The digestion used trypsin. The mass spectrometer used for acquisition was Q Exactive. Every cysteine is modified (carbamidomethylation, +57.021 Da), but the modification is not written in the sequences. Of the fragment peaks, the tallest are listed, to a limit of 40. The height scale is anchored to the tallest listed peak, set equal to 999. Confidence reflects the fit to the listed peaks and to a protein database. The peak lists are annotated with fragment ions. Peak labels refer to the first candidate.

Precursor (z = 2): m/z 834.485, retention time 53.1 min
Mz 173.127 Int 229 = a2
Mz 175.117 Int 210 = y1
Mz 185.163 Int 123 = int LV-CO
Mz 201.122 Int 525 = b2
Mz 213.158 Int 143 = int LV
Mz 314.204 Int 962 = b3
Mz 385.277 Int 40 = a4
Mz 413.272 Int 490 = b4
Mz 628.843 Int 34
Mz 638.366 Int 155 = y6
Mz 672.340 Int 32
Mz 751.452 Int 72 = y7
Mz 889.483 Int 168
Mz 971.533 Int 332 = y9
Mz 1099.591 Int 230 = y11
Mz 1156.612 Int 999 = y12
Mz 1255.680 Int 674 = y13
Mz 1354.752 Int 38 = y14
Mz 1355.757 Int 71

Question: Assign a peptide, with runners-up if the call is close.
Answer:
1. SILVVGGAGYIGAHVVR (0.99)

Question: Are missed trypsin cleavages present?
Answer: Zero missed sites.